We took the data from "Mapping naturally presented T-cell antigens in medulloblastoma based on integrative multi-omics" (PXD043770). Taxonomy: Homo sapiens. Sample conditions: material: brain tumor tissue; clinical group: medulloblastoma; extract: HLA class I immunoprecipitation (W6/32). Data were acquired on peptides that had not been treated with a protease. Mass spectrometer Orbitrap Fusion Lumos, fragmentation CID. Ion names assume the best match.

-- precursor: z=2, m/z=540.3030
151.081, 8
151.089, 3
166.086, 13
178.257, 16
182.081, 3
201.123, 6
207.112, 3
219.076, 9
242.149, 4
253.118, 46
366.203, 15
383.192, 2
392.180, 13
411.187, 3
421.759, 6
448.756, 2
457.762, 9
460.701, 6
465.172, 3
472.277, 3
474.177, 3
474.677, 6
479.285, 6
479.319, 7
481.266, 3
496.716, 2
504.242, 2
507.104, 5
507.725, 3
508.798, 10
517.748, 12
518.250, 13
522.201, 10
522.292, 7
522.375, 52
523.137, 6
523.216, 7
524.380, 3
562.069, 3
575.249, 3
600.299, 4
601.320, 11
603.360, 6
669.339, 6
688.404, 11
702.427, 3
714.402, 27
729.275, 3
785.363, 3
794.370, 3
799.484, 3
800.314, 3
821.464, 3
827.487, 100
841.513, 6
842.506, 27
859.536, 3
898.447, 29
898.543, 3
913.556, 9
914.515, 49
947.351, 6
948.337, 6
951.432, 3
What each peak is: {"166.09": "y1 +F", "253.12": "y2 +S", "366.20": "y3 +I", "479.29": "y4 +I", "472.28": "b4", "601.32": "b5 +E", "714.40": "b6 +I", "827.49": "b7 +I", "914.52": "b8 +S", "457.76": "b8^2", "448.76": "b8-H2O^2", "201.12": "int IS"}
Peptide: KTIEEIISF, 0.80 or ISDTIAIISF, 0.05
Observed mass: 1078.591 Da